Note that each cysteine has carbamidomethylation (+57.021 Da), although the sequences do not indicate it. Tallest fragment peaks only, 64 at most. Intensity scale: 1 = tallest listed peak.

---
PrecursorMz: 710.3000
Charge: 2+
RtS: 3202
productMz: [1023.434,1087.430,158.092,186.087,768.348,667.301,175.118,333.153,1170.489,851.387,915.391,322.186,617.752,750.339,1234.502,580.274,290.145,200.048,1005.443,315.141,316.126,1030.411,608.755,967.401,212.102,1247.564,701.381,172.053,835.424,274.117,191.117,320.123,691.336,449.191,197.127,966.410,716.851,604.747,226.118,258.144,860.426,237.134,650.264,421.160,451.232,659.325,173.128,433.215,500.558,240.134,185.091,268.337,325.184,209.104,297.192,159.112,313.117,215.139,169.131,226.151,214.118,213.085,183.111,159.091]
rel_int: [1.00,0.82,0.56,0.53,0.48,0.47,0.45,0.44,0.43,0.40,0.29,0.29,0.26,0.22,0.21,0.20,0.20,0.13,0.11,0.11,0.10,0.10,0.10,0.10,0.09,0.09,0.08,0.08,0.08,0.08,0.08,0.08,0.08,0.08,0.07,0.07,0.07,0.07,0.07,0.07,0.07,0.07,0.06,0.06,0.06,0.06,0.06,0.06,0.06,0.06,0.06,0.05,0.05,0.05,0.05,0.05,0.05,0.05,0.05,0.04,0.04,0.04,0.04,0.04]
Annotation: [(175.118, "y1"), (322.186, "y2"), (451.232, "y3"), (580.274, "y4"), (667.301, "y5"), (768.348, "y6"), (915.391, "y7"), (1030.411, "y8"), (1087.430, "y9"), (1234.502, "y10"), (617.752, "y10^2"), (186.087, "b2"), (333.153, "b3"), (433.215, "y3-H2O"), (750.339, "y6-H2O"), (851.387, "y7-CH4SO"), (449.191, "y7-H2O^2"), (966.410, "y8-CH4SO"), (1023.434, "y9-CH4SO"), (315.141, "b3-H2O"), (316.126, "b3-NH3"), (158.092, "a2"), (320.123, "int. FGD")]
Match: NAFGDM[Oxidation]TSEEFR (90%)
PTMs: oxidation on M6; Molecular formula: C59H86N16O23S; Calculated monoisotopic mass: 1418.5772 Da; Mass error: +5.8 ppm; Intensity explained: 69%; Source protein: Procathepsin L (CTSL, P07711); Position in protein: 78-89; Residues the ladder does not order: N1-A2

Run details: The sample was obtained from Homo sapiens. Sample details: material: monocyte culture supernatant (secretome); method: SDS-PAGE in-gel digest, nanoLC-MS/MS Q Exactive HCD, label-free. Fragmentation was carried out by HCD.